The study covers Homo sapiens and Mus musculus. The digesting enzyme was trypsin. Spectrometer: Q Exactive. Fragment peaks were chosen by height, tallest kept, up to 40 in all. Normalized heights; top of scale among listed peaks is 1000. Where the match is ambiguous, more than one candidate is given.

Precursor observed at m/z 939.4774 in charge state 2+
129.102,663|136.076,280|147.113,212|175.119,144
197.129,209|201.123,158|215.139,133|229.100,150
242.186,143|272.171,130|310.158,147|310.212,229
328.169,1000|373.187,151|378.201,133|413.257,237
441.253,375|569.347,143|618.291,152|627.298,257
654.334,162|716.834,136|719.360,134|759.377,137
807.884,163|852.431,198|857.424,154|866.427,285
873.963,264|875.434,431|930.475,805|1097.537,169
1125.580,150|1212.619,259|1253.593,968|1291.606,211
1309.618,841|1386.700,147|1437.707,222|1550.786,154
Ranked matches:
- MPVIKPDIANWELSVK, carrying a calcium ion in place of two protons (+37.947 Da) at an undetermined site, probability 90%
Measured neutral mass: 1876.940 Da
Fragment annotation: 328.169 [b3], 1309.618 [y11], 930.475 [precursor-H2O^2], 129.102 [y1-H2O], 441.253 [b4], 866.427 [b15^2], 873.963 [y15^2], 413.257 [a4], 310.212 [PVI internal], 1437.707 [y12], 147.113 [y1], 1291.606 [y11-H2O], 197.129 [PV internal], 1097.537 [y9], 807.884 [b14-H2O^2], 201.123 [LS internal], 857.424 [b15-H2O^2], 1550.786 [y13], 229.100 [b2], 310.158 [b3-H2O], 569.347 [b5], 242.186 [IK internal], 716.834 [b12^2], 719.360 [y12^2]